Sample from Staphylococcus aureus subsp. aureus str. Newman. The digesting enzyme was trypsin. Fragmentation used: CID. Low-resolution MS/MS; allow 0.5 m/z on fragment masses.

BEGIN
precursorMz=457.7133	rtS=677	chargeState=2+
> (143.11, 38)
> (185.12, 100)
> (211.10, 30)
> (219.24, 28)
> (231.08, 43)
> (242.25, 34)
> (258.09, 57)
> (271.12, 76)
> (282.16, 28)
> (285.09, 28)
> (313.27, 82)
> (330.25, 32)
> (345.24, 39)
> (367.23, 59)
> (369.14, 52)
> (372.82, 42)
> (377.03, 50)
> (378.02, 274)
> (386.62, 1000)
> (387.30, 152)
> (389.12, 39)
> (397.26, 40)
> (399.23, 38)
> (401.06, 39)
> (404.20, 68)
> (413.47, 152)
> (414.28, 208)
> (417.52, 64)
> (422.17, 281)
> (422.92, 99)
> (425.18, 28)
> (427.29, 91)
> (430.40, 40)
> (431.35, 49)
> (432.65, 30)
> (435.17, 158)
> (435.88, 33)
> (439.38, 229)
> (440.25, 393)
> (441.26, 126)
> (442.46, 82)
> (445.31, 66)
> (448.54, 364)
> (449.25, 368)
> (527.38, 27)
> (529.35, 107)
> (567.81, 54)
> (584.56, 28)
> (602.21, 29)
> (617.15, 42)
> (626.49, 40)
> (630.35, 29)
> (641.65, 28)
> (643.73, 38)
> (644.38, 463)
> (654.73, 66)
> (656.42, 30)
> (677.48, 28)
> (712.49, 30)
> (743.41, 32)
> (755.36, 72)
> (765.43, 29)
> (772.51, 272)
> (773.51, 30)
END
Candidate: AAQDDTQR[Label:13C(6)15N(4)]
How sure: near certain
Theoretical neutral mass: 913.4129 Da
Error: -0.9 ppm
Intensity explained: 49%
Cleavages seen: 7 of 7
Taxon: Staphylococcus aureus
Peak assignments: y1 = 185.12; y2 = 313.27; y3 = 414.28; y4 = 529.35; y5 = 644.38; y6 = 772.51; y6(2+) = 386.62; y7(2+) = 422.17; b2 = 143.11; b3 = 271.12; b6 = 602.21; y3-NH3 = 397.26; y6-NH3 = 755.36; y7-H2O(2+) = 413.47; b4-NH3 = 369.14; precursor-H2O(2+) = 448.54; y6 M+1 = 773.51